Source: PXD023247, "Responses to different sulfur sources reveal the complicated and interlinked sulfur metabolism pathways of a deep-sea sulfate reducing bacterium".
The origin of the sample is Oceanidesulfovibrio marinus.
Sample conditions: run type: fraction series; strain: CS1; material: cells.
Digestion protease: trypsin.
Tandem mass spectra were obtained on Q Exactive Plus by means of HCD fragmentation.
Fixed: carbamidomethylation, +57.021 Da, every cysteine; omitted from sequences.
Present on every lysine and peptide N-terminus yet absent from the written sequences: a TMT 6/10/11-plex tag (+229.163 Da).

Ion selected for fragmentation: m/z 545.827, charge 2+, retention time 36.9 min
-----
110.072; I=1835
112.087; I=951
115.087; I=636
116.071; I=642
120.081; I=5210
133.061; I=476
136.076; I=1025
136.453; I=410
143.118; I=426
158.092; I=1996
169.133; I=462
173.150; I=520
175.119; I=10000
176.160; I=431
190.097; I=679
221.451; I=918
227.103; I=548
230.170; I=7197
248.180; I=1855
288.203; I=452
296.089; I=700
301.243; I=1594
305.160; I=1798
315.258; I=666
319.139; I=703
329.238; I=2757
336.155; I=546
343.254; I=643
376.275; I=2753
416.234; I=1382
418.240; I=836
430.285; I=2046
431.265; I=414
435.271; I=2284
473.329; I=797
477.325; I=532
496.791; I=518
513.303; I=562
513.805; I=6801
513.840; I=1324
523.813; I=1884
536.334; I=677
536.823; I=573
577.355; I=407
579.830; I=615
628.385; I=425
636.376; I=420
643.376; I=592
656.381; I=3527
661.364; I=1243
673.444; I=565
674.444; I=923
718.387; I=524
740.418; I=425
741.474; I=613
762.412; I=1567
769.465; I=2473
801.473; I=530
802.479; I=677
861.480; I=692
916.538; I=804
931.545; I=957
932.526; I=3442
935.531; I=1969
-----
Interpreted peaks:
175.119 → y1
435.271 → y3
661.364 → y5
762.412 → y6
329.238 → b1
430.285 → b2
656.381 → b4
769.465 → b5
916.538 → b6
158.092 → y1-NH3
305.160 → y2-NH3
418.240 → y3-NH3
301.243 → a1
628.385 → a4
741.474 → a5
536.823 → precursor-H2O^2+
227.103 → int PE
112.087 → R-NH3 immonium
120.081 → F immonium
230.170 → intact tag
Interpretation: VTPELFR
Confidence in the match: strong, 95%
Modifications: only the fixed ones
Backbone bonds with an ion: 5 of 6
Protein match: Endonuclease III (nth, A0A6P1ZGH1)
Location: 59-65
Precursor neutral mass: 1089.639 Da
Order taken from the database: P3-E4